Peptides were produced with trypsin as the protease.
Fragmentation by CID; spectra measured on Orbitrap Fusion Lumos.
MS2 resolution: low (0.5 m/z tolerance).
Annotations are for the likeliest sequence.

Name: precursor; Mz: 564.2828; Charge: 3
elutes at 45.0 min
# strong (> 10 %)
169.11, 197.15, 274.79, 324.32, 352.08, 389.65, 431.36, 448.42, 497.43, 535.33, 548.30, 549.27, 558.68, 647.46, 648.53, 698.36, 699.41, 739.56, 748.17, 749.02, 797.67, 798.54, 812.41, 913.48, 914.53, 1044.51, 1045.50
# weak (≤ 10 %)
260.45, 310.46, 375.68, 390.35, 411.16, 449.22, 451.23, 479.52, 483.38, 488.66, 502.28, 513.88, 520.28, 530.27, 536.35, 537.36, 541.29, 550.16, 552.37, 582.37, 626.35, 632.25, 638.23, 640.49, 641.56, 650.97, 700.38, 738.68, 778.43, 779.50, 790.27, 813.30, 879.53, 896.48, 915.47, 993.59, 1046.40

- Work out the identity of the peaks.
  - a2, 169.11
- b2, 197.15
- b5^2, 274.79
- b6^2, 324.32
- b7^2, 389.65
- b4, 411.16
- b8-H2O^2, 431.36
- y4 or y8-H2O^2, 448.42
- b9^2, 497.43
- a5, 520.28
- b5-H2O, 530.27
- y5, 535.33
- y5 13C, 536.35
- b5, 548.30
- b5 13C, 549.27
- prec-H2O^3, 558.68
- b6, 647.46
- b6 13C, 648.53
- b12^2, 650.97
- y6, 698.36
- y6 13C, 699.41
- y13^2, 748.17
- b7, 778.43
- y14^2, 797.67
- y7, 812.41
- y7 13C, 813.30
- b8, 879.53
- y8-NH3, 896.48
- y8, 913.48
- y8 13C, 914.53
- b9, 993.59
- y9, 1044.51
- y9 13C, 1045.50

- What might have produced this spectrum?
  PVVDHVMTNYSGMLK (firm, 99%)

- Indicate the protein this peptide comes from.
  Fructose-bisphosphate aldolase (H641_04568, U1GFN0), residues 283 to 297; the same sequence is also encoded elsewhere (other genes: 1).

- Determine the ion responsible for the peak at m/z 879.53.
  The ion b8 accounts for m/z 879.53: the first 8 residues (PVVDHVMT), charge 1+.

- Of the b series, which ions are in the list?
  b2, b4, b5, b6, b7, b8, b9 and b12.